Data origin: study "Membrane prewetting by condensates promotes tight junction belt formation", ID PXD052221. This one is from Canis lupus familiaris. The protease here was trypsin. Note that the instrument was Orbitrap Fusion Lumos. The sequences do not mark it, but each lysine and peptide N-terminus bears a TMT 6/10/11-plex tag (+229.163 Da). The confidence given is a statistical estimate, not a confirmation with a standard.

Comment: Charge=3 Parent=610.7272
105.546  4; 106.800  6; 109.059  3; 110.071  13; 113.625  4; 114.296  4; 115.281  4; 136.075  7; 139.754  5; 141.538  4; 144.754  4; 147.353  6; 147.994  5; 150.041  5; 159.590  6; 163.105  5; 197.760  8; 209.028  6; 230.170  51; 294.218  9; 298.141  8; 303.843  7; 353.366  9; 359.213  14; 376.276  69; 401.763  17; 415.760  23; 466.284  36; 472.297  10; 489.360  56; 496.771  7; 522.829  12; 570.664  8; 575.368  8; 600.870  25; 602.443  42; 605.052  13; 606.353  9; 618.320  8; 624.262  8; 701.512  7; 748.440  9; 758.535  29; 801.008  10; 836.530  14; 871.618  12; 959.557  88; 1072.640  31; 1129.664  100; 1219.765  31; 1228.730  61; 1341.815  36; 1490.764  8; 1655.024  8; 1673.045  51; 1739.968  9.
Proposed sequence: KNEELGVLLK (firm)
PTMs: only the fixed ones | Elemental formula: C75[13C]12H151N16[15N]3O22 | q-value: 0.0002 | Organism: Canis lupus | Order not fixed by the main ion series: N2-E3
Fragment matches: 230.170 whole tag | 294.218 b1 2+ | 376.276 y1 | 415.760 b3 2+ | 489.360 y2 | 602.443 y3 | 605.052 p-NH3 3+ | 606.353 b7-NH3 2+ | 701.512 y4 | 758.535 y5 | 871.618 y6 | 959.557 b4 | 1072.640 b5 | 1129.664 b6 | 1228.730 b7 | 1341.815 b8